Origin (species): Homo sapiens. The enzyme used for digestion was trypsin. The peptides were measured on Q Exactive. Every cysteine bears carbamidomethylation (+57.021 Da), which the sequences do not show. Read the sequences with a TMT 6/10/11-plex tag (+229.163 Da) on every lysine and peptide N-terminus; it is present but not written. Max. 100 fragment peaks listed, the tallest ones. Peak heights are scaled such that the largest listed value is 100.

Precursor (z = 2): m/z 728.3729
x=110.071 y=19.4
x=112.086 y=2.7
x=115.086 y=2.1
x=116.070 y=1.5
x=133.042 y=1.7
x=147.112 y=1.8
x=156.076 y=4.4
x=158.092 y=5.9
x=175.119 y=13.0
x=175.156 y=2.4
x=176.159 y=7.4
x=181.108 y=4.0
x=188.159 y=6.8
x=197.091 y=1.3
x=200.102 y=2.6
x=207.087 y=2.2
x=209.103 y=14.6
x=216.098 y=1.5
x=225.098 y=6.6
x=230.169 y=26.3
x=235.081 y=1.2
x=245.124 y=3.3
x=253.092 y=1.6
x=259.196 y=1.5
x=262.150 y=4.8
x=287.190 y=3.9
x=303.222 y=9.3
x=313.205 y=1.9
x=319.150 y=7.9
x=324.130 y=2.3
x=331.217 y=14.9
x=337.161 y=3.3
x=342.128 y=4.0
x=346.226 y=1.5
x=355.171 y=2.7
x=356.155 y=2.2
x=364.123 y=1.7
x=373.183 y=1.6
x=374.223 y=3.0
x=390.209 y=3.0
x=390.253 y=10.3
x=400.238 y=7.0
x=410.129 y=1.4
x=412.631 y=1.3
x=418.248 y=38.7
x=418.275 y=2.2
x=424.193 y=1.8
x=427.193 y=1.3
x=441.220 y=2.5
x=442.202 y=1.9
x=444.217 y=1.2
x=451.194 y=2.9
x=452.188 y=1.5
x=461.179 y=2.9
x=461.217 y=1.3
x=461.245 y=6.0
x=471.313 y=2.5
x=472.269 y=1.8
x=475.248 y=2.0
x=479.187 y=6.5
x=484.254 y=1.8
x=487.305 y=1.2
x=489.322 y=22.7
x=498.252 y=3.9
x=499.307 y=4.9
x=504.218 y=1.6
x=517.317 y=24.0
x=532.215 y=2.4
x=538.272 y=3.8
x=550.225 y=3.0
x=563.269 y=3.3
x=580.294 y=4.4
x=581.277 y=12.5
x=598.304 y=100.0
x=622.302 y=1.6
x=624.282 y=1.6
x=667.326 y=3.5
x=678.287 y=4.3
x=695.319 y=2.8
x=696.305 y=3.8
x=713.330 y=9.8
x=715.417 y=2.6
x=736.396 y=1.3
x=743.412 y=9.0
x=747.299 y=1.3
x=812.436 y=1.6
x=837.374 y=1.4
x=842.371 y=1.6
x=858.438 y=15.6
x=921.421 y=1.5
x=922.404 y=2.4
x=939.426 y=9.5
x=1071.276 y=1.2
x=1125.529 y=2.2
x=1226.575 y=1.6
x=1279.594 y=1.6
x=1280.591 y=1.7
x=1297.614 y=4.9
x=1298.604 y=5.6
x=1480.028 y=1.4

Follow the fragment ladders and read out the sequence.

The precursor has m/z 728.3729 and charge 2+, which gives a neutral mass of 1454.731 Da.

y series, read from the C-terminus, beginning at water plus a proton (19.018):
y1 175.119: +156.101 = R
y2 262.150: +87.031 = S
y3 390.209: +128.059 = Q
y4 461.245: +71.036 = A
y5 598.304: +137.059 = H
y6 713.330: +115.026 = tentatively D
y7 842.371: +129.041 = E
y8 939.426: +97.055 = P
y10 1125.529: +186.103 = a gap (could be S + V, in either order)
The whole peptide (MH+) lies 330.21 above the last y ion, matching T with the terminal +229.16

With a proton (1.007) as the starting point, the b ladder from the N-terminus reads:
b1 331.217: +330.210 = T with the terminal +229.16
b2 418.248: +87.031 = S
b3 517.317: +99.069 = V
b5 743.412: +226.095 = a gap (could be E + P, in either order)
b6 858.438: +115.026 = tentatively D

Putting the steps together: TSVPE[gap 115.026]HAQSR. This is not a full sequence.

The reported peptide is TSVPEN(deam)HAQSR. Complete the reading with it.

N(deam) accounts for the 115.026 gap (calc. 115.027).
Total: 1454.732 Da calculated, 1454.731 Da from the precursor.

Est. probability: 99%
Matched peaks:
m/z 110.07: immonium H
m/z 112.09: immonium R-NH3
m/z 158.09: y1-NH3
m/z 175.12: y1
m/z 181.11: int(HA-CO)
m/z 200.10: int(AQ)
m/z 209.10: int(HA)
m/z 216.10: int(QS)
m/z 225.10: int(N(deam)H-CO)
m/z 230.17: cleaved tag
m/z 245.12: y2-NH3
m/z 253.09: int(N(deam)H)
m/z 262.15: y2
m/z 303.22: a1
m/z 324.13: int(N(deam)HA)
m/z 331.22: b1
m/z 337.16: int(HAQ)
m/z 342.13: int(PEN(deam))
m/z 373.18: y3-NH3
m/z 390.21: y3
m/z 390.25: a2
m/z 400.24: b2-H2O
m/z 418.25: b2
m/z 424.19: int(HAQS)
m/z 444.22: y4-NH3
m/z 452.19: int(N(deam)HAQ)
m/z 461.25: y4
m/z 479.19: int(PEN(deam)H)
m/z 489.32: a3
m/z 498.25: b7++
m/z 499.31: b3-H2O
m/z 517.32: b3
m/z 550.23: int(PEN(deam)HA)
m/z 563.27: y10++
m/z 580.29: y5-H2O
m/z 581.28: y5-NH3
m/z 598.30: y5
m/z 678.29: int(PEN(deam)HAQ)
m/z 695.32: y6-H2O
m/z 696.31: y6-NH3
m/z 713.33: y6
m/z 715.42: a5
m/z 743.41: b5
m/z 842.37: y7
m/z 858.44: b6
m/z 921.42: y8-H2O
m/z 922.40: y8-NH3
m/z 939.43: y8
m/z 1125.53: y10